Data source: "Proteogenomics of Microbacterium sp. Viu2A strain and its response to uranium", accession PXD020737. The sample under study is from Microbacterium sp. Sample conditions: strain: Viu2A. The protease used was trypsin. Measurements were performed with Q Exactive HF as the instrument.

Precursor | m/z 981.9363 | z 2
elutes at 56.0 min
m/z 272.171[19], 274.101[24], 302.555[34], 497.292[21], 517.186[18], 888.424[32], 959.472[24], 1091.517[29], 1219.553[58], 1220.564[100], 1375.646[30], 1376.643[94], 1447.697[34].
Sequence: GDSGEAAGVEMANYNPQPR
Estimated probability: 90%
Elemental formula: C80H123N25O31S; Calculated mass: 1961.8538 Da; Explained intensity: 44%; Backbone bonds with an ion: 7 of 18; Observed mass: 1961.858 Da; Residues the ladder does not order: G1-A6, G8-V9, E10-M11, N13-N15, P16-Q17, P18-R19
Assigned peaks:
mz,ion
272.17,y2
497.29,y4
888.42,y7
959.47,y8
1219.55,y10
1375.65,y12
517.19,b6
274.10,internal SGE